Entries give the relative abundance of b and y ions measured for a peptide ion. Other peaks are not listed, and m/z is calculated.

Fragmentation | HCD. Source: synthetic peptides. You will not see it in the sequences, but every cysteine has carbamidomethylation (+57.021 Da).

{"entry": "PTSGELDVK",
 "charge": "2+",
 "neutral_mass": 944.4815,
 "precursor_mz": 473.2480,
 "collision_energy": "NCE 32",
 "peak_list": {"147.113": [5713, "y1"],"199.108": [3545, "b2"],"246.181": [8667, "y2"],"286.140": [380, "b3"],"343.161": [517, "b4"],"361.208": [1359, "y3"],"472.204": [1170, "b5"],"474.292": [1265, "y4"],"660.356": [1714, "y6"],"700.315": [3062, "b7"],"747.388": [8237, "y7"],"848.436": [10000, "y8"]}}

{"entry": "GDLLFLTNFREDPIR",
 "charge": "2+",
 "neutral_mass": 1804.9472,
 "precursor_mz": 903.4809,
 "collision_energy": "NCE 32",
 "peak_list": {"175.119": [1957, "y1"],"286.140": [1218, "b3"],"385.256": [10000, "y3"],"399.224": [407, "b4"],"500.283": [388, "y4"],"546.292": [279, "b5"],"629.325": [213, "y5"],"659.376": [171, "b6"],"704.373": [247, "y11 2+"],"817.457": [2896, "y13 2+"],"1177.636": [280, "b10"],"1260.670": [223, "y10"],"1306.679": [212, "b11"],"1421.706": [6455, "b12"],"1631.843": [295, "b14"]}}

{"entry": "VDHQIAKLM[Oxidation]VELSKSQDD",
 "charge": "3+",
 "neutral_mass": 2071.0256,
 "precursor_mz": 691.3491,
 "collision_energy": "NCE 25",
 "peak_list": {"134.045": [2418, "y1"],"215.103": [707, "b2"],"249.072": [2689, "y2"],"352.162": [9306, "b3"],"377.130": [1105, "y3"],"453.264": [2202, "b8 2+"],"464.162": [2461, "y4"],"480.220": [7503, "b4"],"526.781": [4470, "b9 2+"],"576.316": [3948, "b10 2+"],"584.264": [2145, "y10 2+"],"592.257": [2966, "y5"],"593.304": [4678, "b5"],"640.837": [5122, "b11 2+"],"664.341": [5544, "b6"],"679.289": [6748, "y6"],"697.379": [3205, "b12 2+"],"704.853": [2866, "y12 2+"],"740.372": [8319, "y13 2+"],"792.373": [6887, "y7"],"796.914": [10000, "y14 2+"],"804.943": [1598, "b14 2+"],"848.459": [1697, "b15 2+"],"860.943": [8646, "y15 2+"],"905.520": [880, "b8"],"912.488": [739, "b16 2+"],"921.416": [5585, "y8"],"929.472": [2263, "y16 2+"],"1020.484": [3474, "y9"],"1052.556": [1193, "b9"],"1167.520": [1052, "y10"]}}

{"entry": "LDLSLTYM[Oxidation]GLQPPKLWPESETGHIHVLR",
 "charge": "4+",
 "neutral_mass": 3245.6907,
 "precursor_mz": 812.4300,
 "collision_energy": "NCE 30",
 "peak_list": {"175.119": [1689, "y1"],"229.118": [5244, "b2"],"288.203": [626, "y2"],"342.202": [1562, "b3"],"387.271": [456, "y3"],"387.740": [602, "y6 2+"],"416.251": [305, "y7 2+"],"429.234": [2328, "b4"],"466.775": [872, "y8 2+"],"524.330": [1644, "y4"],"542.318": [419, "b5"],"574.812": [729, "y10 2+"],"637.414": [821, "y5"],"639.333": [294, "y11 2+"],"666.030": [4170, "y17 3+"],"687.860": [4329, "y12 2+"],"765.418": [1473, "y20 3+"],"780.900": [1968, "y13 2+"],"806.429": [966, "b7"],"814.430": [1821, "y21 3+"],"831.495": [725, "y7"],"837.442": [463, "y14 2+"],"868.785": [1917, "y22 3+"],"902.467": [3689, "y23 3+"],"932.542": [503, "y8"],"940.162": [1270, "y24 3+"],"950.015": [801, "y16 2+"],"969.172": [956, "y25 3+"],"998.542": [10000, "y17 2+"],"1062.571": [852, "y18 2+"],"1147.624": [1038, "y20 2+"],"1148.617": [1527, "y10"],"1302.673": [760, "y22 2+"],"1374.712": [1990, "y12"]}}

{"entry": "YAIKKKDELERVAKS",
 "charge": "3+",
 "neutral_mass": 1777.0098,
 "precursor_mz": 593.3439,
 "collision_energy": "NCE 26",
 "peak_list": {"106.050": [2900, "y1"],"234.145": [2318, "y2"],"235.108": [6751, "b2"],"280.679": [811, "y5 2+"],"305.182": [495, "y3"],"348.192": [1413, "b3"],"366.742": [1111, "b6 2+"],"401.743": [2491, "y7 2+"],"424.255": [2619, "b7 2+"],"466.264": [8454, "y8 2+"],"488.777": [2173, "b8 2+"],"523.777": [1510, "y9 2+"],"545.319": [2828, "b9 2+"],"560.352": [604, "y5"],"587.825": [3703, "y10 2+"],"604.382": [962, "b5"],"609.840": [813, "b10 2+"],"651.872": [7159, "y11 2+"],"687.891": [620, "b11 2+"],"689.394": [1742, "y6"],"715.920": [8063, "y12 2+"],"732.477": [431, "b6"],"737.425": [830, "b12 2+"],"772.462": [9105, "y13 2+"],"772.943": [10000, "b13 2+"],"802.478": [1011, "y7"],"807.981": [2878, "y14 2+"],"836.991": [5582, "b14 2+"],"847.504": [2096, "b7"],"931.521": [897, "y8"]}}

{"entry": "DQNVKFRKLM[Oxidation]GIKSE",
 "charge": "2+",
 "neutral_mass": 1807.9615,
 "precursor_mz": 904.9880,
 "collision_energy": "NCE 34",
 "peak_list": {"148.060": [401, "y1"],"235.092": [663, "y2"],"244.093": [10000, "b2"],"358.136": [7139, "b3"],"363.187": [7979, "y3"],"457.204": [1864, "b4"],"533.293": [1488, "y5"],"638.845": [632, "b10 2+"],"667.356": [1005, "b11 2+"],"680.328": [801, "y6"],"723.898": [3044, "b12 2+"],"732.367": [941, "b6"],"787.945": [2515, "b13 2+"],"831.461": [886, "b14 2+"],"847.475": [1709, "y14 2+"],"888.469": [1238, "b7"],"1016.564": [1704, "b8"],"1129.648": [1940, "b9"],"1276.683": [492, "b10"],"1352.772": [667, "y11"],"1446.789": [667, "b12"]}}

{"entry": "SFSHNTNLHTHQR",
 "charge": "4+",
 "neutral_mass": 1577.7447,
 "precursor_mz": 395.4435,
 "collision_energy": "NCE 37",
 "peak_list": {"175.119": [4434, "y1"],"220.622": [617, "y3 2+"],"235.108": [419, "b2"],"271.146": [483, "y4 2+"],"303.178": [3174, "y2"],"339.675": [1599, "y5 2+"],"419.878": [603, "y10 3+"],"440.236": [5879, "y3"],"541.284": [10000, "y4"],"560.784": [500, "y9 2+"],"678.343": [5298, "y5"],"791.427": [627, "y6"]}}

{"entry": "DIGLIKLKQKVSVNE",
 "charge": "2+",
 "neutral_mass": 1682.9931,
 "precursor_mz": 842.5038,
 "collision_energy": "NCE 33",
 "peak_list": {"148.060": [281, "y1"],"229.118": [2595, "b2"],"262.103": [3635, "y2"],"286.140": [10000, "b3"],"361.172": [454, "y3"],"399.224": [6479, "b4"],"448.204": [444, "y4"],"512.308": [1564, "b5"],"547.272": [209, "y5"],"569.371": [867, "b10 2+"],"586.854": [764, "y10 2+"],"618.906": [928, "b11 2+"],"640.403": [340, "b6"],"643.396": [722, "y11 2+"],"662.422": [1294, "b12 2+"],"675.367": [1208, "y6"],"699.938": [170, "y12 2+"],"711.956": [2435, "b13 2+"],"728.448": [1073, "y13 2+"],"753.487": [1857, "b7"],"768.977": [1501, "b14 2+"],"784.990": [759, "y14 2+"],"803.426": [720, "y7"],"881.582": [499, "b8"],"931.521": [1691, "y8"],"1009.640": [641, "b9"],"1044.605": [1517, "y9"],"1137.735": [625, "b10"],"1172.700": [2150, "y10"],"1236.804": [1075, "b11"],"1285.784": [822, "y11"],"1323.836": [263, "b12"],"1422.904": [192, "b13"],"1455.889": [182, "y13"]}}

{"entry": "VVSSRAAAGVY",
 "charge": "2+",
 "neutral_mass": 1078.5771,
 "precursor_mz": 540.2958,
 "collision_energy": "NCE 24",
 "peak_list": {"182.081": [9697, "y1"],"199.144": [3501, "b2"],"281.150": [1041, "y2"],"286.176": [238, "b3"],"338.171": [431, "y3"],"371.714": [293, "b8 2+"],"400.225": [2795, "b9 2+"],"409.208": [426, "y4"],"449.759": [1997, "b10 2+"],"480.245": [128, "y5"],"490.762": [116, "y10 2+"],"529.309": [311, "b5"],"551.282": [84, "y6"],"600.346": [247, "b6"],"671.383": [1365, "b7"],"707.383": [106, "y7"],"742.421": [2074, "b8"],"794.416": [549, "y8"],"799.442": [9434, "b9"],"881.448": [9570, "y9"],"898.510": [10000, "b10"],"980.516": [594, "y10"]}}

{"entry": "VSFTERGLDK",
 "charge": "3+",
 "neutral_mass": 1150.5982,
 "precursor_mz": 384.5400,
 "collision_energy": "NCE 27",
 "peak_list": {"147.113": [1299, "y1"],"187.108": [810, "b2"],"262.140": [719, "y2"],"294.677": [60, "y5 2+"],"359.198": [128, "y6 2+"],"375.224": [46, "y3"],"409.722": [1456, "y7 2+"],"432.245": [185, "y4"],"483.256": [4771, "y8 2+"],"503.254": [10, "b9 2+"],"526.772": [10000, "y9 2+"],"588.346": [312, "y5"],"717.389": [518, "y6"],"818.437": [1906, "y7"],"965.505": [51, "y8"]}}